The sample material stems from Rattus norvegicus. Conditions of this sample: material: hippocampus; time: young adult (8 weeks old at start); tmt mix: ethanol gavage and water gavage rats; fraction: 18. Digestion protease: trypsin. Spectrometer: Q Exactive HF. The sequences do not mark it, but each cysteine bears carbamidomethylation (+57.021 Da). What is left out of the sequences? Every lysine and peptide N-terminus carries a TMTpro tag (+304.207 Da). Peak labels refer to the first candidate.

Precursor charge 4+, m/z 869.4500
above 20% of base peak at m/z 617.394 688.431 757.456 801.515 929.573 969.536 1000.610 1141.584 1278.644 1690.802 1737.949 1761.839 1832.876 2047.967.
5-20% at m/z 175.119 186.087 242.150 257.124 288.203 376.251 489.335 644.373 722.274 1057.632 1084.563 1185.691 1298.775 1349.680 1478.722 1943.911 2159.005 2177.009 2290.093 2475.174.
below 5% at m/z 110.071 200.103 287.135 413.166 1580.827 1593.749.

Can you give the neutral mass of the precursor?
3473.771 Da; that is (m/z − 1.00728) times 4.

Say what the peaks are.
110.071 = imm. H; 175.119 = y1; 186.087 = internal GQ; 200.103 = internal QA; 242.150 = internal LQ; 257.124 = internal QAG; 287.135 = internal SQA; 288.203 = y2; 376.251 = b1; 413.166 = internal APDE; 489.335 = b2; 617.394 = b3; 644.373 = y6; 688.431 = b4; 757.456 = y7; 801.515 = b5; 929.573 = b6; 969.536 = y9; 1000.610 = b7; 1057.632 = b8; 1084.563 = y10; 1141.584 = y11; 1185.691 = b9; 1278.644 = y12; 1298.775 = b10; 1349.680 = y13; 1478.722 = y14; 1593.749 = y15; 1690.802 = y16; 1761.839 = y17; 1832.876 = y18; 1943.911 = y19-NH3; 2047.967 = y20; 2159.005 = y21-H2O; 2177.009 = y21; 2290.093 = y22; 2475.174 = y24

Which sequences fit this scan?
ALQALQAGQLESQAAPDEAHGDPDLGAVELR
Conf.: near certain, 99%